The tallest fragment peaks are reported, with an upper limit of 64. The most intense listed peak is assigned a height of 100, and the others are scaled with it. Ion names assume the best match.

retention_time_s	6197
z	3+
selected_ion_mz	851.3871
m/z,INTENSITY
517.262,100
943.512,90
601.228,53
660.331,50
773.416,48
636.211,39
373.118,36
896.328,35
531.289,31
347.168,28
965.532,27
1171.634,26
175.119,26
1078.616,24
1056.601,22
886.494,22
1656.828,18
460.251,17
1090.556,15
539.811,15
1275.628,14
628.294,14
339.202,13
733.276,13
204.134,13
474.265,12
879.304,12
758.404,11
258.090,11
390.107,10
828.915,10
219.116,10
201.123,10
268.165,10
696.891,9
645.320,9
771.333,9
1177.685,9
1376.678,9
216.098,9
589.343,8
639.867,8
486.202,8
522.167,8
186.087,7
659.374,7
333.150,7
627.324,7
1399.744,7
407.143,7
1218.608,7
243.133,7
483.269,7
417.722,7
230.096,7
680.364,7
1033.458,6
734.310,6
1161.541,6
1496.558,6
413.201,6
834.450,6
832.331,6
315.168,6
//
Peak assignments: 175.119: y1 +R; 347.168: y3 +GD; 460.251: y4 +I; 531.289: y5 +A; 660.331: y6 +E; 773.416: y7 +I; 886.494: y8 +L; 1056.601: y10 +LG; 1171.634: y11 +D; 1399.744: y13 +DL; 1656.828: y15 +PC[+57.0215]; 828.915: y15++; 407.143: b3 +M[+15.9949]VC[+57.0215]; 522.167: b4 +D; 636.211: b5 +N; 896.328: b7 +PY; 1496.558: b12; 832.331: b7-CH4SO; 879.304: b7-NH3; 219.116: a2; 230.096: internal PC[+57.0215]-CO; 243.133: internal IE; 258.090: internal PC[+57.0215]; 373.118: internal PC[+57.0215]D; 390.107: internal C[+57.0215]DN; 486.202: internal PC[+57.0215]DL; 601.228: internal PC[+57.0215]DLD
First choice: M[+15.9949]VC[+57.0215]DNPYPC[+57.0215]DLDLGLIEAIGDR [0.99]
Modified residues: oxidation on M1, carbamidomethylation on C3 and carbamidomethylation on C9 | Calculated mass: 2551.1393 Da | Error: +0.1 ppm | Bond coverage: 14 of 21 | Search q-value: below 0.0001 | From protein: 4-vinyl reductase 4VR domain-containing protein (MXAN_6755, Q1CXK1) | Position in protein: 138-159 | Organism: Myxococcus xanthus | Observed mass: 2551.139 Da
Probable second peptide in the scan: APVAPSEVTLLVTGGAFGQLQPSEGK (3+), giving 204.134: y2; 268.165: b3; 339.202: b4; 517.262: y5; 645.320: y6; 758.404: y7; 965.532: b10; 1078.616: b11; 1090.556: y10; 1177.685: b12; 1218.608: y12; 1275.628: y13; 1376.678: y14

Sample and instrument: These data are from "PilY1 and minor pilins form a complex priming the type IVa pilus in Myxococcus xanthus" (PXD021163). Species of origin: Myxococcus xanthus DK 1622. Proteins were proteolysed with trypsin. Data acquired on Q Exactive.